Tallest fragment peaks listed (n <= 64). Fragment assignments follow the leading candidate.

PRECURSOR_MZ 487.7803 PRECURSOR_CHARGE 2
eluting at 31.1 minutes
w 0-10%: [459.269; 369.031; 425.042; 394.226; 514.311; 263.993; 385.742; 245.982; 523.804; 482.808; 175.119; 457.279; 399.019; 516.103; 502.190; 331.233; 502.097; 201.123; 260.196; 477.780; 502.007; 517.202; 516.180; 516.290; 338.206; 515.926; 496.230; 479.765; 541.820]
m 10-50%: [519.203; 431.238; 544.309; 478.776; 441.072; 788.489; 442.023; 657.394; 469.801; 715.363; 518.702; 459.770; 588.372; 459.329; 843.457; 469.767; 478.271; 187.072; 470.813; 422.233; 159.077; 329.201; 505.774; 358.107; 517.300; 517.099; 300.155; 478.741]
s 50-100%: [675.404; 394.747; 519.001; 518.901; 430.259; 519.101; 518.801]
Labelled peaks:
* 675.404 = y6
* 394.747 = y7²⁺
* 478.776 = precursor-H2O²⁺
* 788.489 = y7
* 657.394 = y6-H2O
* 715.363 = b7
* 588.372 = y5
* 459.329 = y4
* 843.457 = b8
* 187.072 = b2
* 422.233 = b8²⁺
* 159.077 = a2
* 329.201 = y6-H2O²⁺
* 300.155 = b3
* 459.269 = y8²⁺
* 385.742 = y7-H2O²⁺
* 457.279 = internal-EKAK
* 331.233 = y3
* 260.196 = y2
* 338.206 = y6²⁺
Match: GEISEKAKL
Probability correct: 0.99
PTMs: none; Elemental formula: C42H75N11O15; Calculated mass: 973.5444 Da; Error: +1.7 ppm; Share of listed intensity explained: 35%; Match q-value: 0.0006; Protein: E3 ubiquitin-protein ligase Mdm2 (MDM2, Q00987); Residues: 339-347; Observed mass: 973.546 Da; Residues the ladder does not order: none

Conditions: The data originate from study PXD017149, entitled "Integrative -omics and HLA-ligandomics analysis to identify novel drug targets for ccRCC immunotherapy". The sample was prepared from Homo sapiens. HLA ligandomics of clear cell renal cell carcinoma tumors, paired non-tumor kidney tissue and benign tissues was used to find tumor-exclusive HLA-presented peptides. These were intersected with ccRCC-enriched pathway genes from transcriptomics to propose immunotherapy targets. Experimental condition: material: tumor tissue; clinical group: clear cell renal cell carcinoma; extract: HLA class I peptides (W6/32 immunoprecipitation). The samples were not digested with a protease. The measurements used LTQ Orbitrap as the mass spectrometer and CID for fragmentation.